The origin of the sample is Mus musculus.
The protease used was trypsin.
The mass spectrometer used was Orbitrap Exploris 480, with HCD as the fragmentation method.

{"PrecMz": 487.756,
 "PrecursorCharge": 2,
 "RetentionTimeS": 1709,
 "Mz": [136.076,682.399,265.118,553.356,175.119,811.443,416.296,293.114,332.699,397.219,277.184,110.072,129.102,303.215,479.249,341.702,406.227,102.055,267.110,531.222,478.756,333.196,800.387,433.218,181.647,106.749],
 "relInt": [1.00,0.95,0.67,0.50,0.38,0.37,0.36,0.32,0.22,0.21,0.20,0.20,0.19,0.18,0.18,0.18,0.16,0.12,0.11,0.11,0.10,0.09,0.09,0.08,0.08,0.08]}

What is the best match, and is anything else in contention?
YEEHLKR (0.99)

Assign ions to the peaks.
102.055	Imm-E
110.072	Imm-H
136.076	Imm-Y
175.119	y(1)
265.118	a(2)
267.110	int. EH
277.184	y(4)(2+)
293.114	b(2)
303.215	y(2)
332.699	y(5)-H2O(2+)
333.196	y(5)-NH3(2+)
341.702	y(5)(2+)
397.219	y(6)-H2O(2+)
406.227	y(6)(2+)
416.296	y(3)
478.756	prec-H2O(2+)
479.249	prec-NH3(2+)
553.356	y(4)
682.399	y(5)
800.387	b(6)
811.443	y(6)

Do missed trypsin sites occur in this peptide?
Number missed: 1, directly after K6.

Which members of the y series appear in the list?
y1, y2, y3, y4, y5 and y6.

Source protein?
Enhancer of rudimentary homolog (Erh, P84089), residues 36 to 42; number of other genes with the same peptide: 1.

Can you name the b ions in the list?
b2 and b6.